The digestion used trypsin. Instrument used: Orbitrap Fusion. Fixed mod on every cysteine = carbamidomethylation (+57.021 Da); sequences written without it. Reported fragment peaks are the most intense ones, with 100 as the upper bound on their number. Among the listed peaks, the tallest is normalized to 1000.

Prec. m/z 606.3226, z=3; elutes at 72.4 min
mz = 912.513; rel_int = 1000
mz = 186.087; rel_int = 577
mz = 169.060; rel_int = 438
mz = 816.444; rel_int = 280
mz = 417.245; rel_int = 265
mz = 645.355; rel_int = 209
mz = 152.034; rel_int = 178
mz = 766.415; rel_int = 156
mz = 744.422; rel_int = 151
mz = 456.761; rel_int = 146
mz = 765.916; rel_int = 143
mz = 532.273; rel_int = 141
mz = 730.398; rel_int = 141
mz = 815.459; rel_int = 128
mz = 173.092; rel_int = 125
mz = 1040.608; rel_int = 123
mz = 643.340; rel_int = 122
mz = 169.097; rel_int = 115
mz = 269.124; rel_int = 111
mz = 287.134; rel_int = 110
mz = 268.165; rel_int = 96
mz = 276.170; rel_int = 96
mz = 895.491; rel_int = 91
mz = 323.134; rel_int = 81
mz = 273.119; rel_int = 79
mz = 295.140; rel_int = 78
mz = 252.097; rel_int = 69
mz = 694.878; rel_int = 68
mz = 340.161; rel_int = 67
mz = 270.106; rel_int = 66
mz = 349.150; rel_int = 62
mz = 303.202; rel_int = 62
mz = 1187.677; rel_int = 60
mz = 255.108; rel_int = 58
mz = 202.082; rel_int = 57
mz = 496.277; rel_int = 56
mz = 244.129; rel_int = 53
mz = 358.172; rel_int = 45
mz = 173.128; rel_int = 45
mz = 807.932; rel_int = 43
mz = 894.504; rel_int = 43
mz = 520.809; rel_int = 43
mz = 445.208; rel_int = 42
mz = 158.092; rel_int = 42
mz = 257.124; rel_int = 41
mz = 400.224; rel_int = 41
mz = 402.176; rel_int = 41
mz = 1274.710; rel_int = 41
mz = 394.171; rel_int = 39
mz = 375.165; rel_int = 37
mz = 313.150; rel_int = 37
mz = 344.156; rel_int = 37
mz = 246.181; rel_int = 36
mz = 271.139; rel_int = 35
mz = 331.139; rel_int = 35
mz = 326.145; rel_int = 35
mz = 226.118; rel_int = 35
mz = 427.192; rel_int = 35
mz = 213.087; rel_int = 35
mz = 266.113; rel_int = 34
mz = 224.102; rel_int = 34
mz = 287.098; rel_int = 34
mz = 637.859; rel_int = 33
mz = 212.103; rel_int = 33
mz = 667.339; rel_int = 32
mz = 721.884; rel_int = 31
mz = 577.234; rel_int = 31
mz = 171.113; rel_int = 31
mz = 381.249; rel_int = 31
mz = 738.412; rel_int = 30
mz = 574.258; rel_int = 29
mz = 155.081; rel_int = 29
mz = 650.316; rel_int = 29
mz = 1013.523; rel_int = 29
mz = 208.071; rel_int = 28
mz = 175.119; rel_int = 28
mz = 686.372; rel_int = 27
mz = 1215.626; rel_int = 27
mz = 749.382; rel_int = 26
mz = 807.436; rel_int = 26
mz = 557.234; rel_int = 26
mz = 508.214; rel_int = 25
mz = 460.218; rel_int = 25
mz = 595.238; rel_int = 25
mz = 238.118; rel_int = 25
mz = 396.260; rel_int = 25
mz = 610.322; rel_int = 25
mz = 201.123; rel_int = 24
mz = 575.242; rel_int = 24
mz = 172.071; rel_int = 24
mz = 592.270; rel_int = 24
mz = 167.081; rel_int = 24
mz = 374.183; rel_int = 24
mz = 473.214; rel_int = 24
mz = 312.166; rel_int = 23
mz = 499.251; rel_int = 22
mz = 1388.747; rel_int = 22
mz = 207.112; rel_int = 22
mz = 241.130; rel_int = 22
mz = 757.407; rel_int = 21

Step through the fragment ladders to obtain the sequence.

Since the precursor at m/z 606.3226 has charge 3+, its neutral mass is 1815.946 Da.

y series, reading in from the C-terminus, initial value water plus a proton (19.018):
y2 246.181: +227.163 = a gap consistent with K + V
y3 303.202: +57.021 = G
y4 417.245: +114.043 = N
y5 532.273: +115.028 = D
y6 645.355: +113.082 = L/I
y7 744.422: +99.067 = V
y8 815.459: +71.037 = A
y9 912.513: +97.054 = P
y10 1040.608: +128.095 = K
y11 1187.677: +147.069 = F
y12 1274.710: +87.033 = S
y13 1388.747: +114.037 = N
Delta (MH+ - last y): 428.21 = a gap, left open

b series, read from the N-terminus, starting from a proton (1.007):
b2 186.087: +185.080 = a gap consistent with A + N, or G + Q
b3 287.134: +101.047 = T
b4 358.172: +71.038 = A

b 358.172 plus y 1388.747 differs from the neutral mass plus two protons by 71.04 = A

That gives <185.080>TAANSFKPAVLDNG<227.163>; these steps do not settle the rest. Any L could be I.

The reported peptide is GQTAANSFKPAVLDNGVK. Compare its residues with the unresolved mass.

- GQ: calculated 185.080, observed 185.080
- VK: calculated 227.163, observed 227.163
The whole peptide comes to 1815.948 Da, against 1815.946 measured.

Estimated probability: 99%
Peak annotations: int. TA-H2O 155.08; a2 158.09; b2-NH3 169.06; int. PA 169.10; int. AV 171.11; int. NG 172.07; int. TA 173.09; b2 186.09; int. NS 202.08; int. TAA-H2O 226.12; int. TAA 244.13; y2 246.18; int. ANS-H2O 255.11; int. AAN 257.12; int. PAV 268.17; b3-H2O 269.12; b3-NH3 270.11; int. NGV 271.14; int. ANS 273.12; int. FK 276.17; int. DNG 287.10; b3 287.13; y3 303.20; int. NSF-H2O 331.14; b4-H2O 340.16; int. AANS 344.16; int. NSF 349.15; b4 358.17; int. PAVL 381.25; int. KPAV 396.26; y4 417.25; y9++ 456.76; int. PAVLD 496.28; y10++ 520.81; y5 532.27; int. PAVLDN 610.32; y12++ 637.86; y6 645.36; y13-NH3++ 686.37; y13++ 694.88; y14-NH3++ 721.88; y14++ 730.40; y7 744.42; y15-NH3++ 757.41; y15++ 765.92; y15++ iso1 766.42; y16-H2O++ 807.44; y16-NH3++ 807.93; y8 815.46; y16++ 816.44; y9-H2O 894.50; y9-NH3 895.49; y9 912.51; y10 1040.61; y11 1187.68; y12 1274.71; y13 1388.75